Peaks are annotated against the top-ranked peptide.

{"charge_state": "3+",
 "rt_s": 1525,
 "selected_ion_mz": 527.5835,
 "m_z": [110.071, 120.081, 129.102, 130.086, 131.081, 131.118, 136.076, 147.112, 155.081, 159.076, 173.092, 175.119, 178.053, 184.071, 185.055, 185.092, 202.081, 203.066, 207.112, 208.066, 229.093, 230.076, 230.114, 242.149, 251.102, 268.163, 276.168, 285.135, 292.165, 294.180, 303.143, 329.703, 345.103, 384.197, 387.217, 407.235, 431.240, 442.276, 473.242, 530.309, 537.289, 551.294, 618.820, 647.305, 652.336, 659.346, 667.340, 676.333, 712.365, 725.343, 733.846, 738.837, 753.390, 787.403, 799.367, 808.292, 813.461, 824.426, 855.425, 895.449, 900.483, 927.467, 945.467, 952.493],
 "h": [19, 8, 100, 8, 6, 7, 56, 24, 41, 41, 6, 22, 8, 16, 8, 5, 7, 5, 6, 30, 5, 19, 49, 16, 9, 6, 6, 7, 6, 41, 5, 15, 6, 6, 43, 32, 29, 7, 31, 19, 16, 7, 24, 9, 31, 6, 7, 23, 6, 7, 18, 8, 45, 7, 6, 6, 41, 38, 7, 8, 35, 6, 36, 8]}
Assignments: 147.112 -> y1 +K | 294.180 -> y2 +F | 431.240 -> y3 +H | 530.309 -> y4 +V | 329.703 -> y5++ +K | 387.217 -> y6++ +D | 945.467 -> y8 +GD | 473.242 -> y8++ | 537.289 -> y9++ +K | 618.820 -> y10++ +Y | 676.333 -> y11++ +D | 733.846 -> y12++ +D | 230.076 -> b2 +ND | 345.103 -> b3 +D | 129.102 -> y1-H2O | 130.086 -> y1-NH3 | 276.168 -> y2-H2O | 927.467 -> y8-H2O | 202.081 -> a2 | 110.071 -> immonium H | 120.081 -> immonium F | 136.076 -> immonium Y
Sequence: NDDYKGDDKVHFK
Confidence: very high, 99%
Mods: none; Formula: C69H101N19O24; Error: +1.3 ppm; Share of listed intensity explained: 47%; Bond coverage: 11 of 12; Source protein: Oligopeptide/dipeptide ABC transporter periplasmic protein (RAM_42085, A0A9R0UDA5); Position in protein: 224-236; Measured neutral mass: 1579.729 Da; Order taken from the database: G6-D7

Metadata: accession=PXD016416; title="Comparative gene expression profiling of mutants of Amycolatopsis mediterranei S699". Species sampled: Amycolatopsis mediterranei S699. Sample details: material: cells. Enzymatic digestion was performed using trypsin. Acquired on Q Exactive.